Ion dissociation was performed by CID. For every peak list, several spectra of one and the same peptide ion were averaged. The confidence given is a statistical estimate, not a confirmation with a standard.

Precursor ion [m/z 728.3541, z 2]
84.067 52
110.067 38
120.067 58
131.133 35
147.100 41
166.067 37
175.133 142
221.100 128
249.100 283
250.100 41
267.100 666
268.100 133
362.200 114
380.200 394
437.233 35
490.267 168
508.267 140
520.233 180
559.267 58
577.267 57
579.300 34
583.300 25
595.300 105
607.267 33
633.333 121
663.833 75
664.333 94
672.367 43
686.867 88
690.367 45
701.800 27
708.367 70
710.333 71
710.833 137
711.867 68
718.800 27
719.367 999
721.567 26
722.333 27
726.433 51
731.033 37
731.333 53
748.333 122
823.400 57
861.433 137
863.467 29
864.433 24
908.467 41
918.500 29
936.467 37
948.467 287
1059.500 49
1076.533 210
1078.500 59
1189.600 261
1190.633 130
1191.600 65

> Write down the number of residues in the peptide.
Peptide length = 12 residues.

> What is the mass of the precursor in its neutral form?
Evaluating 2 × (m/z − 1.00728) gives 1454.694 Da.

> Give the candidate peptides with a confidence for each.
1. EHLQSLDINC[Carbamidomethyl]AR | 99%

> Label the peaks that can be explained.
249.100  b2-H2O
250.100  b2-H2O isotope
267.100  b2
268.100  b2 isotope
380.200  b3
508.267  b4
520.233  y4
577.267  b5-H2O
595.300  b5
633.333  y5
663.833  y11++
664.333  y11++ isotope
690.367  b6-H2O
708.367  b6
719.367  precursor-H2O++
731.333  y6-NH3
748.333  y6
823.400  b7
861.433  y7
918.500  b8-H2O
936.467  b8
948.467  y8
1059.500  y9-NH3
1076.533  y9
1189.600  y10

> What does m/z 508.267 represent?
Ion b4 is the peak at m/z 508.267: the first 4 residues (EHLQ), charge 1+.

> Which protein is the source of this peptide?
Cytochrome P450 2E1 (Cyp2e1, P05182), residues 252 to 263.

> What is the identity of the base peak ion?
Peak m/z 719.367 -> precursor-H2O++: the whole peptide after loss of water.

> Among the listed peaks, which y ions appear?
y4, y5, y6, y7, y8, y9, y10 and y11.